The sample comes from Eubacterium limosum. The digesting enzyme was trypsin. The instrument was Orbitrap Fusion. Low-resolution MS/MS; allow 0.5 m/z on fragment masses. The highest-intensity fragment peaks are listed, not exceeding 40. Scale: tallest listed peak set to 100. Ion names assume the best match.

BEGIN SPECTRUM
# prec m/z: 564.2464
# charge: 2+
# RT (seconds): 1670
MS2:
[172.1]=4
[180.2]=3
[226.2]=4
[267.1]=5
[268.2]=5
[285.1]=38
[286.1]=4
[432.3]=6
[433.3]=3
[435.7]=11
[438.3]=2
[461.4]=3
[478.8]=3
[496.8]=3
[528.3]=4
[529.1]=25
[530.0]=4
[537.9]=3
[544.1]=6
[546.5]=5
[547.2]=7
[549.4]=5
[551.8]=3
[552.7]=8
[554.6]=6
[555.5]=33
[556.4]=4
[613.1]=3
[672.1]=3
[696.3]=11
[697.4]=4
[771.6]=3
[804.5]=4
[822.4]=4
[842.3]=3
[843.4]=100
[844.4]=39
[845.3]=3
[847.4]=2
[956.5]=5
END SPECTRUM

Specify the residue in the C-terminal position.
Lysine (K).

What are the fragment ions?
{"172.1": "b2", "268.2": "b3-NH3", "285.1": "b3", "432.3": "b4", "438.3": "y3", "478.8": "y7++", "555.5": "p-H2O++", "696.3": "y5", "697.4": "y5 M+1", "804.5": "b7-NH3", "843.4": "y6", "844.4": "y6 M+1", "956.5": "y7"}

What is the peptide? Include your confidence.
NGIFEEMC[+57.0215]K (99%)

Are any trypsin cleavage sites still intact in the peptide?
The peptide contains none.

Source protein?
5,10-methylenetetrahydrofolate reductase (B2M23_04860, A0AAC9QST4), residues 123 to 131 (shared; other genes: 1).